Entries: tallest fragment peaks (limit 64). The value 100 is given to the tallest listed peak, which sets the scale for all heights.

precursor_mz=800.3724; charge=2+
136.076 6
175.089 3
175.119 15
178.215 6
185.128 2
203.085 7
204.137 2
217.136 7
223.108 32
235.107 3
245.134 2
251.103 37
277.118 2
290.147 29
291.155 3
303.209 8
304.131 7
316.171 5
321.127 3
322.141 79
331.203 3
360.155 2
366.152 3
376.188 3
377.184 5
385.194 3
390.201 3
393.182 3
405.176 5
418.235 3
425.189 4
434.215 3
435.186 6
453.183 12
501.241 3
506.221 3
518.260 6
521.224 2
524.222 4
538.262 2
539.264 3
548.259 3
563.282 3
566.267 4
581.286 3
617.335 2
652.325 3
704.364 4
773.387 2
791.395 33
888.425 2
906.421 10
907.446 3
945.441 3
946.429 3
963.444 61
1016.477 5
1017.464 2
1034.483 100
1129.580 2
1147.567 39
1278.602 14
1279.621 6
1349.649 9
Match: SYAMIAGDSSVLDDR (99%)
Modifications: none | Monoisotopic mass: 1598.7246 Da | Error: +3.5 ppm | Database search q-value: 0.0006 | Cleavage: one end was not made by the enzyme | Order not fixed by the main ion series: S1-Y2
Marked peaks:
- 1034.483: y10
- 322.141: b3
- 963.444: y9
- 1147.567: y11
- 251.103: b2
- 791.395: y7
- 223.108: a2
- 290.147: y2
- 175.119: y1
- 1278.602: y12
- 453.183: b4
- 906.421: y8
- 1349.649: y13
- 203.085: internal-AM
- 304.131: b3-H2O
- 217.136: internal-MI-CO
- 136.076: imm. Y
- 518.260: y4
- 1016.477: y10-H2O
- 316.171: internal-AMI
- 405.176: y3
- 704.364: y6
- 566.267: b5
- 425.189: a4
- 945.441: y9-H2O
- 175.089: internal-AM-CO
- 548.259: b5-H2O
- 366.152: internal-YAM
- 773.387: y7-H2O
- 245.134: internal-MI
- 617.335: y5
- 185.128: internal-IA
- 1017.464: y10-NH3

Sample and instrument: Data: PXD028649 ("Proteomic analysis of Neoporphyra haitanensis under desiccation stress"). Taxon: Pyropia haitanensis. Proteolytic enzyme: trypsin. Spectra were recorded on Orbitrap Fusion Lumos using HCD fragmentation.